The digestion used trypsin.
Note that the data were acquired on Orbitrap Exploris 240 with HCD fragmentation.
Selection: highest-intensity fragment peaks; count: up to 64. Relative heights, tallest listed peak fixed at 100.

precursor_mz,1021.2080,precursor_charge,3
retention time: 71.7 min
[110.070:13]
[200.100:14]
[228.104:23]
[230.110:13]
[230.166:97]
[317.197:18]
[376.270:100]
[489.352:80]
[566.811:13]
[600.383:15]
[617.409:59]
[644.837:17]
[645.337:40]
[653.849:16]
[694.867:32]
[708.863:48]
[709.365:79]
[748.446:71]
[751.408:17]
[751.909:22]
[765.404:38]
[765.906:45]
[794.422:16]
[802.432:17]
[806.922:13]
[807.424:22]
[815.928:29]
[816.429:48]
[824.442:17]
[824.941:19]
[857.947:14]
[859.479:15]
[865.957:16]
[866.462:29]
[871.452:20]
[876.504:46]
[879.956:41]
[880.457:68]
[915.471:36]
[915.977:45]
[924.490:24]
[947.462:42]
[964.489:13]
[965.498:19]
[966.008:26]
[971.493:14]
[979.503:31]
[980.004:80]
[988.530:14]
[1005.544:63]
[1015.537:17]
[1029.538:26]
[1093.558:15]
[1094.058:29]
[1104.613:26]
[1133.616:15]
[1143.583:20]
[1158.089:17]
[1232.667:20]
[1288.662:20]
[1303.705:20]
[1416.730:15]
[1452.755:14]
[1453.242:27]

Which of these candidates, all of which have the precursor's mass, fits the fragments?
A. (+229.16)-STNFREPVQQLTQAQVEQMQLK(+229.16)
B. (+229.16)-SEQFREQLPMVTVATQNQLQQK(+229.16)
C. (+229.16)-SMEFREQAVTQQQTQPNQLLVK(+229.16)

Candidate A: (+229.16)-STNFREPVQQLTQAQVEQMQLK(+229.16).

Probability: 99%
Fragment assignments: 200.100 int(QA) | 230.110 int(TQ) | 230.166 whole tag | 317.197 b1 | 376.270 y1 | 489.352 y2 | 600.383 y3-NH3 | 617.409 y3 | 644.837 b9^2+ | 708.863 b10^2+ | 709.365 b10^2+ isotope | 748.446 y4 | 765.404 b11^2+ | 765.906 b11^2+ isotope | 806.922 b12-H2O^2+ | 807.424 b12-H2O^2+ isotope | 815.928 b12^2+ | 816.429 b12^2+ isotope | 859.479 y5-NH3 | 876.504 y5 | 879.956 b13^2+ | 880.457 b13^2+ isotope | 915.471 b14^2+ | 915.977 b14^2+ isotope | 947.462 b6-NH3 | 964.489 b6 | 979.503 b15^2+ | 1005.544 y6 | 1015.537 p-NH3^3+ | 1093.558 b17^2+ | 1094.058 b17^2+ isotope | 1104.613 y7 | 1143.583 b8-NH3 | 1232.667 y8 | 1288.662 b9 | 1303.705 y9 | 1416.730 b10